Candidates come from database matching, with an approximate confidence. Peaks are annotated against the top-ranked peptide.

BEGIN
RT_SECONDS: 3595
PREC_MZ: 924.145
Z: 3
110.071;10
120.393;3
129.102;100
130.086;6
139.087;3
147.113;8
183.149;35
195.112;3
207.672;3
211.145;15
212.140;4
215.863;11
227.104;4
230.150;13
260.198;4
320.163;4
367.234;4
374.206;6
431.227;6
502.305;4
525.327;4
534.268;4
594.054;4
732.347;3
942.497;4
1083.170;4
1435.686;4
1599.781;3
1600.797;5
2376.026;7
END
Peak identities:
ion	m/z
y1 +K	147.113
y2 +L	260.198
y14	1599.781
b2 +TK	230.150
y1-H2O	129.102
y1-NH3	130.086
b2-H2O	212.140
Imm-H	110.071
y14 isotope	1600.797
ID: TKPIYGVQFHPEVAHTEYGNEILK
Estimated confidence: 0.60
Next best: none

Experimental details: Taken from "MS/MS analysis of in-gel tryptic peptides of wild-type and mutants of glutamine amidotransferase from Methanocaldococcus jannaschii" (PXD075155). Derived from Methanocaldococcus jannaschii. Recorded for this sample: material: purified recombinant glutamine amidotransferase, in-gel tryptic peptides; genotype: D110N substitution. enzyme=trypsin. The data come from Q Exactive HF.